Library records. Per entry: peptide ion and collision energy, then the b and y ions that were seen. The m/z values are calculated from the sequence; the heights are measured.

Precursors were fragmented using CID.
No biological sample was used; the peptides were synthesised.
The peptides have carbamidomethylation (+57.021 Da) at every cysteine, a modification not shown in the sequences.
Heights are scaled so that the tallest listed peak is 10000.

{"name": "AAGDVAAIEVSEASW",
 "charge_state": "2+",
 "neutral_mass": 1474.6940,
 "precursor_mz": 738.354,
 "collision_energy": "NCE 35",
 "mz_values": [205.0972,292.1292,315.1299,363.1663,414.1983,485.2354,492.2089,556.2725,579.2409,669.3566,678.3093,798.3992,807.3519,897.4677,920.4360,984.4996,991.4731,1062.5103,1113.5422,1161.5786,1184.5793,1271.6113,1276.6056,1333.6271],
 "intensity_values": [12,984,204,346,443,593,623,1530,2549,8530,1772,1858,10000,3350,1737,938,1025,771,567,186,1454,3508,18,13],
 "label": ["y1","y2","b4","y3","b5","b6","y4","b7","y5","b8","y6","b9","y7","b10","y8","b11","y9","y10","b12","y11","b13","b14","y12","y13"]}

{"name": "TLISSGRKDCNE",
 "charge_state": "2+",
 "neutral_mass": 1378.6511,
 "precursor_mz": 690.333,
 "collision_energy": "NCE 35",
 "mz_values": [215.1390,262.1034,328.2231,358.2085,411.1822,415.2551,422.1340,422.2560,439.6929,479.7694,483.2089,502.2871,526.7249,537.1609,559.7848,583.2670,616.8062,639.8090,665.2559,715.4097,821.3571,843.5047,878.3785,958.5316,965.4105,1052.4425,1118.5623,1165.5266,1232.6052,1278.6107],
 "intensity_values": [1305,207,465,6,40,215,1044,1044,112,176,634,218,3391,216,527,10000,2074,1243,648,598,249,1310,1581,2729,2108,6182,152,2233,31,13],
 "label": ["b2","y2","b3","b7++","y6++","b4","y3","b8++","y7++","b9++","y8++","b5","y9++","y4","b10++","y10++","b11++","y11++","y5","b7","y6","b8","y7","b9","y8","y9","b10","y10","b11","y11"]}

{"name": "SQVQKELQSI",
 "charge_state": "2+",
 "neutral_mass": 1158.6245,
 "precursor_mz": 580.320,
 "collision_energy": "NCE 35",
 "mz_values": [216.0979,219.1339,286.1635,315.1663,347.1925,350.6848,407.2269,423.2400,443.2249,460.2766,471.2562,472.7742,514.7722,536.8035,571.3198,589.3192,700.3624,717.4141,813.4465,845.4727,941.5051,944.5411,1028.5371,1072.5997],
 "intensity_values": [4563,4426,36,2345,1793,28,291,46,1771,755,2373,858,5889,257,7495,454,1799,2957,5234,4062,10000,5796,317,2],
 "label": ["b2","y2","b5++","b3","y3","b6++","b7++","y7++","b4","y4","b8++","y8++","b9++","y9++","b5","y5","b6","y6","b7","y7","b8","y8","b9","y9"]}

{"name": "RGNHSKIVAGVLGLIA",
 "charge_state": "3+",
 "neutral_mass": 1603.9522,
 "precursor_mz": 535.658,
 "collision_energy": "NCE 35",
 "mz_values": [203.1390,214.1299,233.1195,276.6355,316.2231,328.1728,340.6830,373.2445,397.2250,446.7592,465.2317,482.2778,486.3286,510.7885,527.3552,552.2637,560.3227,570.8712,585.3970,616.8647,639.4006,642.4185,645.3755,696.4221,701.9175,713.4556,758.4595,793.4427,812.5240,892.5112,925.6081,963.5483,1020.5698,1053.7030],
 "intensity_values": [598,2,4,9,32,6,41,77,147,134,35,171,270,58,43,18,706,20,16,726,5,41,1906,5,10000,55,870,1,11,3,6,2,1,3],
 "label": ["y2","b2","b4++","b5++","y3","b3","b6++","y4","b7++","b8++","b4","b9++","y5","b10++","y11++","b5","b11++","y12++","y6","b12++","y13++","y7","b13++","y14++","b14++","y8","b15++","b7","y9","b8","y10","b9","b10","y11"]}

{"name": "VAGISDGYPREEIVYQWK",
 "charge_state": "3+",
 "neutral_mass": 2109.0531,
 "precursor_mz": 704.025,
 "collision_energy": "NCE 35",
 "mz_values": [228.1343,231.1290,333.1921,341.2183,362.1949,428.2504,461.2507,483.2582,508.7616,543.2773,573.2829,600.2988,624.3140,625.8300,637.8042,674.3564,694.3463,723.3824,743.8804,755.8881,763.3621,784.3988,825.4121,836.4665,841.9123,860.4149,885.4283,889.4414,941.9703,965.5091,970.4811,982.4811,1005.9996,1016.5160,1094.5516,1145.5586,1250.6528,1274.6012,1347.7056,1387.6852,1486.7537,1649.8170,1769.8494],
 "intensity_values": [280,5,46,387,20,89,63,26,52,154,112,97,189,147,208,2064,528,192,56,140,274,1608,58,201,1449,25,10000,89,480,46,8618,90,1401,18,28,45,3,10,8,12,3,1,1],
 "label": ["b3","y3++","y2","b4","y5++","b5","y3","y7++","b10++","b6","b11++","b7","y4","y9++","b12++","y10++","b13++","y5","b14++","y11++","b8","y12++","b15++","y6","y13++","b9","y14++","b16++","y15++","y7","y16++","b17++","y17++","b10","y8","b11","y9","b12","y10","b13","b14","b15","y14"]}

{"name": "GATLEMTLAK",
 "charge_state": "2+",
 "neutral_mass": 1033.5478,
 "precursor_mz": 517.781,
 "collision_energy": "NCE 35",
 "mz_values": [147.1128,218.1499,230.1135,331.2340,343.1976,346.6860,403.2280,432.2816,453.7519,472.2402,489.2704,563.3221,603.2807,692.3647,704.3284,805.4488,817.4124,888.4495,906.4965],
 "intensity_values": [104,1221,1432,1729,1714,12,304,2390,10000,2106,488,3547,1991,7812,1089,2812,1848,2334,1632],
 "label": ["y1","y2","b3","y3","b4","y6++","y7++","y4","y8++","b5","y9++","y5","b6","y6","b7","y7","b8","b9","y8"]}

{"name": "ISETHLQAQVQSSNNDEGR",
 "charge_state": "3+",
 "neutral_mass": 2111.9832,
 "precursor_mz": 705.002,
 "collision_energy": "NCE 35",
 "mz_values": [201.1234,232.1404,330.1660,341.1819,352.6516,361.1830,396.1675,405.2112,431.2137,439.6836,440.7298,476.2100,503.7129,504.7591,553.2471,554.2933,568.2725,590.2529,617.2764,652.7949,661.8386,681.3566,705.3546,716.8242,762.3761,773.3662,791.3278,809.4152,819.3975,876.9110,878.3599,880.4523,892.4196,941.4323,956.9408,969.9431,1000.4568,1006.4185,1008.5109,1105.4868,1107.5793,1233.5454,1235.6378,1304.5825,1322.6699,1409.7019,1432.6411,1752.8147],
 "intensity_values": [52,621,79,108,152,1165,177,281,397,1169,555,1102,1711,3611,2333,4370,1094,1671,570,3882,2930,1852,91,496,1202,623,4609,2612,1140,871,10000,2847,455,1288,287,173,687,4155,4058,1372,2644,53,678,65,103,24,2,3],
 "label": ["b2","y2","b3","b6++","y6++","y3","y7++","b7++","b4","y8++","b8++","y4","y9++","b9++","y10++","b10++","b5","y5","y11++","y12++","b12++","b6","b13++","y13++","b14++","y14++","y7","b7","b15++","b16++","y8","b8","y16++","b17++","y17++","b18++","y18++","y9","b9","y10","b10","y11","b11","y12","b12","b13","y13","b16"]}

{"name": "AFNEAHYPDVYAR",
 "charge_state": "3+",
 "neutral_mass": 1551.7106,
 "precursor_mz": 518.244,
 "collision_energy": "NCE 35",
 "mz_values": [175.1190,205.1133,219.1128,246.1561,254.6475,312.1610,333.1557,335.6508,360.6874,409.2194,417.1825,442.2191,462.1983,465.7089,508.2878,510.7485,523.2224,533.2354,546.2671,572.7565,610.7884,623.3148,654.2882,667.8098,670.2944,689.8068,720.3675,741.3441,833.3577,883.4308,1020.4897,1045.4374,1091.5269,1144.5059],
 "intensity_values": [40,16,854,75,33,2,160,8,319,553,111,131,357,48,1060,218,5,14,1296,200,1201,165,50,10000,223,3,310,353,92,91,7,34,2,23],
 "label": ["y1","y3++","b2","y2","y4++","y5++","b3","b6++","y6++","y3","b7++","y7++","b4","b8++","y4","y8++","b9++","b5","y9++","b10++","y10++","y5","b11++","y11++","b6","b12++","y6","y12++","b7","y7","y8","b9","y9","b10"]}

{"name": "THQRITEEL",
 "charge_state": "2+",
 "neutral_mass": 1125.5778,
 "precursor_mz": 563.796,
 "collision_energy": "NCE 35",
 "mz_values": [239.1139,261.1445,262.1404,318.6824,367.1725,369.2063,390.1871,433.7276,444.7429,491.2348,498.2489,513.2723,523.2736,604.3188,636.3576,737.4053,760.4199,866.4479,888.4785,995.4905,1025.5375],
 "intensity_values": [1882,279,52,55,300,314,148,1573,29,314,10000,1494,452,89,1143,681,652,1243,3159,314,8],
 "label": ["b2","y2","b4++","b5++","b3","b6++","y3","b7++","y7++","y4","b8++","y8++","b4","y5","b5","b6","y6","b7","y7","b8","y8"]}